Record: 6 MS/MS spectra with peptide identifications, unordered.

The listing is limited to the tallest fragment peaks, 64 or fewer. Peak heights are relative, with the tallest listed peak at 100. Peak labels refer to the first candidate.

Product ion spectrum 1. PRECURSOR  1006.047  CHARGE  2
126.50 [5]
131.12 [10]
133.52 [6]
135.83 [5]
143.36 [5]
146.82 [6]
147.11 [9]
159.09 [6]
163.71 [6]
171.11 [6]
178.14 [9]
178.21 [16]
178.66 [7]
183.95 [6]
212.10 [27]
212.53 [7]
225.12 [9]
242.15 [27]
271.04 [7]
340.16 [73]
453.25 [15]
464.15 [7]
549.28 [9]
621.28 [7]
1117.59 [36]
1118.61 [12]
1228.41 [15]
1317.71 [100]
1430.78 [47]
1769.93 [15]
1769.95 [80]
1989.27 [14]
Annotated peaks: [(147.11, "y1"), (159.09, "immonium W"), (212.10, "internal-PN"), (225.12, "b2-NH3"), (242.15, "b2"), (340.16, "internal-QPN"), (453.25, "b4"), (1117.59, "y9"), (1317.71, "y11"), (1430.78, "y12"), (1769.95, "y15")]
Call: LQPNQLTVDNLTVEWLK, 90%
Formula: C91H147N23O28

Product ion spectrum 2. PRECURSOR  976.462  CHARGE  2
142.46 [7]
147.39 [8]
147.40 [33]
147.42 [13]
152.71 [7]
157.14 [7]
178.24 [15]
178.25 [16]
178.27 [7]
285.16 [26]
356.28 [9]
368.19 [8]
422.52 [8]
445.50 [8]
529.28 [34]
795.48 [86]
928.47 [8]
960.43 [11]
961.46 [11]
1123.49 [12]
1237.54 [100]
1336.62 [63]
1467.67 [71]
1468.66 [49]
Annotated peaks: [(285.16, "b3"), (368.19, "b4-H2O"), (529.28, "y4"), (960.43, "y8"), (1123.49, "y9"), (1237.54, "y10"), (1336.62, "y11"), (1467.67, "y12")]
Call: VGQTVMVNYNTSEPQER, 90%
Formula: C81H130N24O30S
Source protein: RING-type E3 ubiquitin transferase (LOC113504135, A0A7E5WMW4)
Taxon: Trichoplusia ni

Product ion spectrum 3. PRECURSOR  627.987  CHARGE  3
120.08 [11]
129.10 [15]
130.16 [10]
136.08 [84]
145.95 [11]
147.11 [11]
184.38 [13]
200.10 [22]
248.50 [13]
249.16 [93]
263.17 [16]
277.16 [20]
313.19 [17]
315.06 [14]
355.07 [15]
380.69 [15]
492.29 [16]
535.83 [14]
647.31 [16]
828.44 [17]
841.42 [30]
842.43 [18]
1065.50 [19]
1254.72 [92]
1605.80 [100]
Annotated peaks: [(120.08, "immonium F"), (129.10, "y1-H2O"), (136.08, "immonium Y"), (147.11, "y1"), (200.10, "internal-AQ"), (249.16, "a2"), (277.16, "b2"), (313.19, "internal-IAQ"), (492.29, "y4"), (647.31, "y11++"), (841.42, "y7"), (1065.50, "y9"), (1605.80, "y14")]
Call: YIAQLLDSHPDHPFTK, 90%
Formula: C87H128N22O25

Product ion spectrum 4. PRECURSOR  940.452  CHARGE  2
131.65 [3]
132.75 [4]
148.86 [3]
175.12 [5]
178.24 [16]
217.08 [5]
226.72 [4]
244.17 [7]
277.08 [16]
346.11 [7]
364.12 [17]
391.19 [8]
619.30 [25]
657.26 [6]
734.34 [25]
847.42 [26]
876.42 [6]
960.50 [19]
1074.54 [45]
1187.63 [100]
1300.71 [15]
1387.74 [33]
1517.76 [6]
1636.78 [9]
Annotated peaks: [(175.12, "y1"), (217.08, "b2"), (277.08, "internal-EM[+15.9949]"), (346.11, "b3-H2O"), (364.12, "b3"), (391.19, "y3"), (619.30, "y5"), (734.34, "y6"), (847.42, "y7"), (960.50, "y8"), (1074.54, "y9"), (1187.63, "y10"), (1300.71, "y11"), (1387.74, "y12")]
Call: SEM[+15.9949]ESILNLLDVESER, 99%
Formula: C77H130N20O32S

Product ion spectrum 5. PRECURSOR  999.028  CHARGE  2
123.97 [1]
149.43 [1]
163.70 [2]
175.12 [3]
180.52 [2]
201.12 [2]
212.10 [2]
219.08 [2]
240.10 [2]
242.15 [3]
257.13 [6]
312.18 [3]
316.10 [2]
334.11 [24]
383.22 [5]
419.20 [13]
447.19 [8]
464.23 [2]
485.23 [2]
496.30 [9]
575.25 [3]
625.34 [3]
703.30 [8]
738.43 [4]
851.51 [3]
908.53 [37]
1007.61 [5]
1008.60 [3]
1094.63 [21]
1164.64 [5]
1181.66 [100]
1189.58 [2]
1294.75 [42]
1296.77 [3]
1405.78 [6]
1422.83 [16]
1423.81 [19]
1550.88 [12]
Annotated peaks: [(175.12, "y1"), (201.12, "internal-IS"), (219.08, "b2"), (242.15, "internal-IQ"), (257.13, "internal-QQ"), (312.18, "y2"), (316.10, "b3-H2O"), (334.11, "b3"), (383.22, "y3"), (419.20, "a4"), (447.19, "b4"), (496.30, "y4"), (575.25, "b5"), (625.34, "y5"), (703.30, "b6"), (738.43, "y6"), (851.51, "y7"), (908.53, "y8"), (1007.61, "y9"), (1094.63, "y10"), (1164.64, "y11-NH3"), (1181.66, "y11"), (1294.75, "y12"), (1405.78, "y13-NH3"), (1422.83, "y13"), (1550.88, "y14")]
Call: MSDIQQISSVGLLELAHR, 99%
Formula: C85H145N25O28S
Source protein: protein O-GlcNAc transferase (LOC113498372, A0A7E5W1N0)
Taxon: Trichoplusia ni

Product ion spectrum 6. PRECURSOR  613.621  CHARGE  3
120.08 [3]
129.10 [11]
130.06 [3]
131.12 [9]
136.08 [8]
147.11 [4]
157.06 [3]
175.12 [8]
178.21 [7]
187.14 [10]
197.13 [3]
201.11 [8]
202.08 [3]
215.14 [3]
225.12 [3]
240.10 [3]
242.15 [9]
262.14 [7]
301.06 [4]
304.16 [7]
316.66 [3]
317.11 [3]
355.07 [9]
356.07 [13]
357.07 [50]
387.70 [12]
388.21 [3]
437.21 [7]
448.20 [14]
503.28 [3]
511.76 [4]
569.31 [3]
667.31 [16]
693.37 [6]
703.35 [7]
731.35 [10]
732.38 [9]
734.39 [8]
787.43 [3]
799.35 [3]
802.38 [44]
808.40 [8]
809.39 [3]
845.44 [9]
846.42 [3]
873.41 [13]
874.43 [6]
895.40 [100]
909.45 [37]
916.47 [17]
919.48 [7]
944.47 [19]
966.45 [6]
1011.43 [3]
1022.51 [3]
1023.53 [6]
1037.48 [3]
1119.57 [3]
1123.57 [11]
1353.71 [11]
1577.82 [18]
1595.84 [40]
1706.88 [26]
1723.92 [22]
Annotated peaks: [(120.08, "immonium F"), (136.08, "immonium Y"), (175.12, "y1"), (304.16, "y2"), (437.21, "b9++"), (448.20, "y7++"), (667.31, "y5"), (703.35, "a7"), (731.35, "b7"), (802.38, "b8"), (873.41, "b9"), (895.40, "y7"), (944.47, "b10"), (966.45, "y8"), (1037.48, "y9")]
Call: GSRDPFAAAAPMYAEER, 90%
Formula: C79H119N23O26S
Source protein: RNA-binding protein 4.1-like isoform X1 (LOC113504925, A0A7E5WR67)
Taxon: Trichoplusia ni

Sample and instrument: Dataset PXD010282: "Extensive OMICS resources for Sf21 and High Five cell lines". The study covers Spodoptera frugiperda and Trichoplusia ni. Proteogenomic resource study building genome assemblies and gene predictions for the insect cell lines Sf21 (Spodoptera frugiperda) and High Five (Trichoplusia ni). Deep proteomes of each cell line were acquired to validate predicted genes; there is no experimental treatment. Protease: trypsin. Fragments with a clear isotope pattern were recalculated as singly charged ions.